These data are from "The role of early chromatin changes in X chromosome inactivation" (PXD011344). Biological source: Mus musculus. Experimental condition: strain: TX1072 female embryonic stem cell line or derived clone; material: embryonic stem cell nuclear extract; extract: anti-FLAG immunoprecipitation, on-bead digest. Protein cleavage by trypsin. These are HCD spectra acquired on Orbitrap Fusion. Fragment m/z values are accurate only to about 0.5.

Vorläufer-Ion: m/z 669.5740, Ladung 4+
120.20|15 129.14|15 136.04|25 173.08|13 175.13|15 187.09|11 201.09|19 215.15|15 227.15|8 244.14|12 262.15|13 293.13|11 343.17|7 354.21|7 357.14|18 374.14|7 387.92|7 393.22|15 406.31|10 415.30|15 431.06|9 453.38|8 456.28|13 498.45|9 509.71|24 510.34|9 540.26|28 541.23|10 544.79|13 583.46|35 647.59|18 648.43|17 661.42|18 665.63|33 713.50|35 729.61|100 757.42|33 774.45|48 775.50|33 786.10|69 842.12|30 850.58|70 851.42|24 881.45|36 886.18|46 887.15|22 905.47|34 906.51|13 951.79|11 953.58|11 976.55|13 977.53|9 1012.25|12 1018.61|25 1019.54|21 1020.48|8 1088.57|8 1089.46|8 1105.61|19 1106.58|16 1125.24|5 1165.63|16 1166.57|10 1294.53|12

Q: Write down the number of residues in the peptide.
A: Length: 22 residues.

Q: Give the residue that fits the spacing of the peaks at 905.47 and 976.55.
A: The distance between the peaks is 71.08, which fits the residue mass of alanine (A), 71.04.

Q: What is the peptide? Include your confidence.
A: KDVLFGNMAEIYEFHNNIFMSR, 0.99

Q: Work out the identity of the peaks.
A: 175.13 y1, 262.15 y2, 393.22 y3, 540.26 y4, 881.45 y7, 1018.61 y8, 509.71 y8²⁺, 1165.63 y9, 583.46 y9²⁺, 1294.53 y10, 729.61 y11²⁺, 786.10 y12²⁺, 850.58 y13²⁺, 886.18 y14²⁺, 951.79 y15²⁺, 244.14 b2, 343.17 b3, 456.28 b4, 774.45 b7, 387.92 b7²⁺, 905.47 b8, 453.38 b8²⁺, 976.55 b9, 1105.61 b10, 1012.25 b17²⁺, 227.15 b2-NH3, 757.42 b7-NH3, 1088.57 b10-NH3, 120.20 imm. F, 136.04 imm. Y, 541.23 y4 isotope, 906.51 b8 isotope, 977.53 b9 isotope, 1019.54 y8 isotope, 1106.58 b10 isotope, 1166.57 y9 isotope

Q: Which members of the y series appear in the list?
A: y1, y2, y3, y4, y7, y8, y9, y10, y11, y12, y13, y14 and y15.